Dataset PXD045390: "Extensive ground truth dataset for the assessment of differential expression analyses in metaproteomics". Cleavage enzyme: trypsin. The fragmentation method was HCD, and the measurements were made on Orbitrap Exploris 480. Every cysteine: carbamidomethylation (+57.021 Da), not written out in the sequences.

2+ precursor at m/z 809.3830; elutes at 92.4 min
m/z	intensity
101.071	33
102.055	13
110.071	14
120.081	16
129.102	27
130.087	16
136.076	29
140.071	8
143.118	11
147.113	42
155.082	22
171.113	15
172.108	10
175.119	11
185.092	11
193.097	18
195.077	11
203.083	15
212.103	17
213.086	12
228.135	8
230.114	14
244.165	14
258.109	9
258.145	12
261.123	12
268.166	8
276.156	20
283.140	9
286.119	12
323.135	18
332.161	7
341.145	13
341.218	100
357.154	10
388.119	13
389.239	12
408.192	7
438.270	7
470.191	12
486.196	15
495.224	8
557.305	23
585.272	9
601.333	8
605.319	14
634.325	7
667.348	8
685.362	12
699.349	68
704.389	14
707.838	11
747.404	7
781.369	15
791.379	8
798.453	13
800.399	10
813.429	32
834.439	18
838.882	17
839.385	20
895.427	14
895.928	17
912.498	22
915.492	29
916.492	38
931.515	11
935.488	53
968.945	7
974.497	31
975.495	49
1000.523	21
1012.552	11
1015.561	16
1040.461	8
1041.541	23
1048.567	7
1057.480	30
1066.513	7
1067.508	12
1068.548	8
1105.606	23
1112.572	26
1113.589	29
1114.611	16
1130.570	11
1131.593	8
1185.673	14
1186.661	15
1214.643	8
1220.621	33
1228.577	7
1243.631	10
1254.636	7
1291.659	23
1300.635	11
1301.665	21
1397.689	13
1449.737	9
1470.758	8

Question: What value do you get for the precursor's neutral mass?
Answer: 1616.751 Da, found by subtracting 1.00728 from the m/z and multiplying the difference by 2.

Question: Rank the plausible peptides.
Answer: GYPGMAEVGNMGLPPK (prob. 90%)

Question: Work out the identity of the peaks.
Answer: 102.06 -> imm E, 129.10 -> y1-H2O, 130.09 -> y1-NH3, 136.08 -> imm Y, 147.11 -> y1, 193.10 -> a2, 203.08 -> b2-H2O, 244.17 -> y2, 268.17 -> internal GLP, 341.22 -> y3, 357.15 -> b4-H2O, 585.27 -> internal PGMAEV, 699.35 -> y14 2+, 813.43 -> y8, 912.50 -> y9, 1041.54 -> y10, 1112.57 -> y11, 1300.64 -> y13, 1397.69 -> y14
Further peaks fit a co-eluting peptide: YPAVAVVPAGSSVEIR/2 at m/z 807.95, with 175.12 -> y1, 261.12 -> b2, 332.16 -> b3, 601.33 -> b6, 747.40 -> y7, 915.49 -> y9, 1012.55 -> b11